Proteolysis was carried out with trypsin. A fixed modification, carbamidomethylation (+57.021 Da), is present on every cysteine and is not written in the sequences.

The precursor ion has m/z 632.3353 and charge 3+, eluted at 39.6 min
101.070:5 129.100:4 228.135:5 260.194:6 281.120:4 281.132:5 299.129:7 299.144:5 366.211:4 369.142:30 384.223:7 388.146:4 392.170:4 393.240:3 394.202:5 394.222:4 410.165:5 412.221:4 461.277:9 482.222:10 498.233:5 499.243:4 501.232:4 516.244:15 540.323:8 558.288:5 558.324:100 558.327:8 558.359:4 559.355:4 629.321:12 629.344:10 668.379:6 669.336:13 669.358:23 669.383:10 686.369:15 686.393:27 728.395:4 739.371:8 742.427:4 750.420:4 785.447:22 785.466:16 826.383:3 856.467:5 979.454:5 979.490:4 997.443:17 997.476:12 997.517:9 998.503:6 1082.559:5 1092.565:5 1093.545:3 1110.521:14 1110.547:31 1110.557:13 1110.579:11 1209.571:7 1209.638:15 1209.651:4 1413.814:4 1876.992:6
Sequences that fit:
* [-17.0265]-QEQLKESGGGLVQPGGSLK (prob. 0.99)
Modified residues: cyclisation to pyroglutamate on the N-terminus
Mass error: +2.4 ppm
Cleavages seen: 10 of 18
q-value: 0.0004
Fragment annotation:
101.070 5 imm Q
129.100 4 ?
228.135 5 int VQ
260.194 6 y2
281.120 4 ?
281.132 5 ?
299.129 7 ?
299.144 5 ?
366.211 4 ?
369.142 30 b3
384.223 7 y8-H2O 2+
388.146 4 ?
392.170 4 ?
393.240 3 ?
394.202 5 ?
394.222 4 ?
410.165 5 ?
412.221 4 int PGGSL
461.277 9 y5
482.222 10 b4
498.233 5 ?
499.243 4 ?
501.232 4 ?
516.244 15 ?
540.323 8 y6-H2O
558.288 5 ?
558.324 100 y6
558.327 8 ?
558.359 4 ?
559.355 4 ?
629.321 12 ?
629.344 10 ?
668.379 6 y7-H2O
669.336 13 b13 2+
669.358 23 y7-NH3
669.383 10 ?
686.369 15 ?
686.393 27 y7
728.395 4 ?
739.371 8 b6
742.427 4 ?
750.420 4 ?
785.447 22 y8
785.466 16 ?
826.383 3 b7
856.467 5 ?
979.454 5 b10-H2O
979.490 4 ?
997.443 17 b10
997.476 12 ?
997.517 9 ?
998.503 6 ?
1082.559 5 ?
1092.565 5 ?
1093.545 3 ?
1110.521 14 ?
1110.547 31 b11
1110.557 13 ?
1110.579 11 ?
1209.571 7 ?
1209.638 15 ?
1209.651 4 ?
1413.814 4 ?
1876.992 6 ?